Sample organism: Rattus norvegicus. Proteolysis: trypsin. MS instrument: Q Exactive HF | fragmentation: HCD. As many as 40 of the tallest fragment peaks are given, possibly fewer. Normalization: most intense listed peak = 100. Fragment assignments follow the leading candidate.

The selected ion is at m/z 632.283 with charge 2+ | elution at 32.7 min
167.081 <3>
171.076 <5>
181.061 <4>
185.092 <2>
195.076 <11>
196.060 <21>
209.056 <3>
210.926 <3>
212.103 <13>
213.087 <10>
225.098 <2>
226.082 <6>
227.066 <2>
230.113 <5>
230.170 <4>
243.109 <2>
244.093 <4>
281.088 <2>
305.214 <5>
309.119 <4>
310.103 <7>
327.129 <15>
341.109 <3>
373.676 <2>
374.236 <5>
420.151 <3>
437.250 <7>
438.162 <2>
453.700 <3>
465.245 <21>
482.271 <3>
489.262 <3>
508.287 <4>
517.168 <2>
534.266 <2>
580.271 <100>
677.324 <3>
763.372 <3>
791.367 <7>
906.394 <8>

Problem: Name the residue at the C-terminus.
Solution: Proline, i.e. P.

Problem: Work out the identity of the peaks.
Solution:
m/z 212.10: y2-H2O
m/z 213.09: y2-NH3
m/z 230.11: y2
m/z 243.11: int(QN)
m/z 244.09: int(DQ)
m/z 305.21: whole tag
m/z 327.13: int(DPN)
m/z 437.25: a1
m/z 465.25: b1
m/z 580.27: b2
m/z 677.32: b3
m/z 763.37: a4
m/z 791.37: b4
m/z 906.39: b5

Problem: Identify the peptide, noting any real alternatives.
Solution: [TMTpro]-C[Carbamidomethyl]DPNDQNP
Est. probability: 0.99

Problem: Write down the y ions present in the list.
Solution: y2.

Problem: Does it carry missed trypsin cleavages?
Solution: Missed cleavages: none.

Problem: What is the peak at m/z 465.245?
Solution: You are looking at b1 at m/z 465.245, which corresponds to the first residue (C), charge 1+.

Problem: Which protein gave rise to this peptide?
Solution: Sorbitol dehydrogenase (Sord, P27867), residues 350 to 357.